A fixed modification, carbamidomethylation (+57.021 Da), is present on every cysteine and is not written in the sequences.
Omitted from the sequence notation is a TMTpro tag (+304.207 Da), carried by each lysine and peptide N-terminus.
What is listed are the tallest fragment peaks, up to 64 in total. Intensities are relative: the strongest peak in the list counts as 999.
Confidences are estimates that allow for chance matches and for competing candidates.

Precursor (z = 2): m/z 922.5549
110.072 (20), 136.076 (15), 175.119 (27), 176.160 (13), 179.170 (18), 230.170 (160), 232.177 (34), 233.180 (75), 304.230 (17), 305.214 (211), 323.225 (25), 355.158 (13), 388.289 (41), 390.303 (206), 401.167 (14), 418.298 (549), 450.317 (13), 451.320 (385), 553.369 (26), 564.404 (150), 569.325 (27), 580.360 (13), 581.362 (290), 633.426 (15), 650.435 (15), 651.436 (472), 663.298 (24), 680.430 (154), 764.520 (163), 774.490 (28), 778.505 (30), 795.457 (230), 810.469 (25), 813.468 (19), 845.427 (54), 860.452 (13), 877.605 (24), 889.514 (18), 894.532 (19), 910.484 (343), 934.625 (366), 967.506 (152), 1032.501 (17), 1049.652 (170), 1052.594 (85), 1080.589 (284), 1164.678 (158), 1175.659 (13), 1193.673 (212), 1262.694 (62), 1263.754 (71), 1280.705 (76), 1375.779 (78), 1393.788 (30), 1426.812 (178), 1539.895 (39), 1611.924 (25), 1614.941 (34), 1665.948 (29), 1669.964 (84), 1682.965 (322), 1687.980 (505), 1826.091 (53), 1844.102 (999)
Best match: IYVDDGLISLK (high, 99%)
PTMs: only the fixed ones
Elemental formula: C73[13C]14H144N14[15N]4O24
Matched intensity: 77%
Organism: Python bivittatus
Neutral mass: 1843.095 Da
Residues whose order the peaks leave open: none
Peak annotations:
precursor: 1844.102
b1: 418.298
y3: 651.436
y1: 451.320
y6: 934.625
b5: 910.484
b2: 581.362
b7: 1080.589
b4: 795.457
b8: 1193.673
intact tag: 305.214
a1: 390.303
y10: 1426.812
y7: 1049.652
y4: 764.520
y8: 1164.678
b3: 680.430
b6: 967.506
y2: 564.404
a7: 1052.594
b10-H2O: 1375.779
b9: 1280.705
y9: 1263.754
b9-H2O: 1262.694
b10: 1393.788
a2: 553.369
y5: 877.605
Y immonium: 136.076
y3-H2O: 633.426
internal DDGL: 401.167
b8-H2O: 1175.659

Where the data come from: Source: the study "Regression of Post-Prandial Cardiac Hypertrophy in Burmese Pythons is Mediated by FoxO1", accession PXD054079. Source species: Python bivittatus. Conditions of this sample: material: heart ventricle tissue; mixed: pooled feeding timepoints (TMT multiplex). Protease: trypsin. Instrument | Q Exactive HF-X. Note that fragments of known charge are reported as if singly charged.